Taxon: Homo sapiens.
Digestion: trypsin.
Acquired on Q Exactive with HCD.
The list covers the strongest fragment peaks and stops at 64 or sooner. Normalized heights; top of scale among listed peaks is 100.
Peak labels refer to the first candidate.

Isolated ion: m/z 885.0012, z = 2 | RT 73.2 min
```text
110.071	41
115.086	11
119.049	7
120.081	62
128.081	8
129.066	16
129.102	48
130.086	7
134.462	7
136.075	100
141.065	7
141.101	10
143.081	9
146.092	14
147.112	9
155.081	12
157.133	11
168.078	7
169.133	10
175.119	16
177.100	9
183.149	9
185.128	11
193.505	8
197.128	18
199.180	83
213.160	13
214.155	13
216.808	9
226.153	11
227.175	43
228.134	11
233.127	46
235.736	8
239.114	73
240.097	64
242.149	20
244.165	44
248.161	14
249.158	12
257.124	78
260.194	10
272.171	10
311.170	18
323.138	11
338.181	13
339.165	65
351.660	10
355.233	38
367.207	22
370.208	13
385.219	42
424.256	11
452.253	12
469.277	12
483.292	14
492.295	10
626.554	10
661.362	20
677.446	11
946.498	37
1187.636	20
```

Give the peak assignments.
147.11 is y1 +K; 248.16 is y2 +T; 385.22 is y3 +H; 661.36 is y5 +YL; 946.50 is y8 +GLD; 1187.64 is y10 +LQ; 227.18 is b2 +II; 355.23 is b3 +Q; 483.29 is b4 +Q; 129.10 is y1-H2O; 130.09 is y1-NH3; 367.21 is y3-H2O; 199.18 is a2; 370.21 is int. IQQ; 469.28 is int. IQQV; 110.07 is imm(H); 136.08 is imm(Y)

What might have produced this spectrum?
IIQQVLQGLDYLHTK, confident, 99%

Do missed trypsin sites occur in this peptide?
Zero missed sites.

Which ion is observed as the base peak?
What appears at m/z 136.075 is imm(Y), namely the immonium ion of tyrosine.